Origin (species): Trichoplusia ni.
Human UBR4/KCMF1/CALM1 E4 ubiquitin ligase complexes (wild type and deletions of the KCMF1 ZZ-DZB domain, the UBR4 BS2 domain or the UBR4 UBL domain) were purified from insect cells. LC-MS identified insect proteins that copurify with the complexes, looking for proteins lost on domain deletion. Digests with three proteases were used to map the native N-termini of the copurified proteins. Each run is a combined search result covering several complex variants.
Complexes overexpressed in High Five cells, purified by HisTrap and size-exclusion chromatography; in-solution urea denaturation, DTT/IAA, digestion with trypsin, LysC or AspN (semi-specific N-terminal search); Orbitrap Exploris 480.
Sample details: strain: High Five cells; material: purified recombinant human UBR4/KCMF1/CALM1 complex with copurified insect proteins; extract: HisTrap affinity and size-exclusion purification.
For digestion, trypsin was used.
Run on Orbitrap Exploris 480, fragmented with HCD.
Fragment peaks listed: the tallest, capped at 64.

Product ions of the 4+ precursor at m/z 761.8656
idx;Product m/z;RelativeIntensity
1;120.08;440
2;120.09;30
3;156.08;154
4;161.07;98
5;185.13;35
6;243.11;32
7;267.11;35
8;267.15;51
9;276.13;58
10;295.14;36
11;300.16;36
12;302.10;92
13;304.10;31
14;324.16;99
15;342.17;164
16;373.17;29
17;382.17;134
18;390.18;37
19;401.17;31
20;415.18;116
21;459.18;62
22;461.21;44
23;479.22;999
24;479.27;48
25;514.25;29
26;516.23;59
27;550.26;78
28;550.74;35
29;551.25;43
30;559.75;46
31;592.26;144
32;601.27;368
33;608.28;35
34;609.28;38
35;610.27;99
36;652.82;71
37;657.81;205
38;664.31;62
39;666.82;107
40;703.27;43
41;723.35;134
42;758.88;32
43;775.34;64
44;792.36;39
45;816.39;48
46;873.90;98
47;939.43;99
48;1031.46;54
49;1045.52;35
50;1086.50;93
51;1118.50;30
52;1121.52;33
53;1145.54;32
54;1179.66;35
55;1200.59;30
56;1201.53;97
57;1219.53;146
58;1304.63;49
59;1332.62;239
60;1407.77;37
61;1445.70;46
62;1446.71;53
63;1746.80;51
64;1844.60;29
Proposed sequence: [Carbamidomethyl]-MDDGQVRTASTIIADDVIFFQNAPPEH [doubtful, 30%] / MD[Carbamidomethyl]DGQVRTASTIIADDVIFFQNAPPEH [doubtful, 25%] / M[Carbamidomethyl]DDGQVRTASTIIADDVIFFQNAPPEH [doubtful, 10%] / something unlisted [doubtful, 35%]
Localization is not certain.
Peak assignments under the best match: y1 +H at 156.08, y3 +PE at 382.17, y4 +P at 479.22, y5 +A at 550.26, y6 +N at 664.31, y7 +Q at 792.36, y8 +F at 939.43, y9 +F at 1086.50, b2 +[Carbamidomethyl]-MD at 304.10, b6 at 703.27, b9 +RTA at 1031.46, b9^2 at 516.23, b10 +S at 1118.50, b10^2 at 559.75, b11 +T at 1219.53, b11^2 at 610.27, b12 +I at 1332.62, b12^2 at 666.82, b13 +I at 1445.70, b13^2 at 723.35, b14^2 +A at 758.88, b15^2 +D at 816.39, b16 +D at 1746.80, b16^2 at 873.90, y2-H2O at 267.11, y4-H2O at 461.21, y7-NH3 at 775.34, b10-H2O^2 at 550.74, b11-H2O at 1201.53, b11-H2O^2 at 601.27, b12-H2O^2 at 657.81, a1 at 161.07, a12 at 1304.63, internal-IA at 185.13, internal-QN at 243.11, internal-FF-CO at 267.15, internal-FQ at 276.13, internal-FF at 295.14, internal-IAD at 300.16, internal-ADD at 302.10, internal-PPE at 324.16, internal-FQN at 390.18, internal-ADDV at 401.17, internal-IADD at 415.18, immonium F at 120.08, b13 iso1 at 1446.71